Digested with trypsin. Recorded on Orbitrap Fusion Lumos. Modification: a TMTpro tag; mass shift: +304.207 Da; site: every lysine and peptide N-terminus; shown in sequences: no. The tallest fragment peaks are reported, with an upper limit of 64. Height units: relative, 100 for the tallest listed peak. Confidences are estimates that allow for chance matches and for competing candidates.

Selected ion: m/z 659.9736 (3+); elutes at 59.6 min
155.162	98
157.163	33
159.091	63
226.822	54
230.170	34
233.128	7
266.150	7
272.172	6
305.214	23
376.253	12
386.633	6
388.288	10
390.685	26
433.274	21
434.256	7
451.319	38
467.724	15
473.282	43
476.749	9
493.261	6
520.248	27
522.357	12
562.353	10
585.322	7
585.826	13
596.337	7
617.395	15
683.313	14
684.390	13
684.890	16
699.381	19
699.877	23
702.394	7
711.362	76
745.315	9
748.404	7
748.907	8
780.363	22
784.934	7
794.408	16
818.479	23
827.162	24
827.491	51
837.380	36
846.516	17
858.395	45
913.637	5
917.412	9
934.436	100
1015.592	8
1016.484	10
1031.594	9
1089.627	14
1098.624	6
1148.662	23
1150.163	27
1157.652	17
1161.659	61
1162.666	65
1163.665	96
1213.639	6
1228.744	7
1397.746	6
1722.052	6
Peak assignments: 520.248 is y_6, 683.313 is y_7, 780.363 is y_8, 390.685 is y_8++, 837.380 is y_9, 934.436 is y_10, 467.724 is y_10++, 376.253 is b_1, 433.274 is b_2, 596.337 is b_3, 711.362 is b_4, 858.395 is b_5, 917.412 is y_10-NH3, 159.091 is imm(W), 305.214 is intact tag
Best candidate: AGYDM[+15.9949]WPGPYGSGGSR
ID confidence: near certain
Theoretical neutral mass: 1976.9012 Da; Mass error: -1.1 ppm; Explained intensity: 33%; Cleavages seen: 10 of 15; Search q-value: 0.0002; Order not shown by the fragments: G11-R16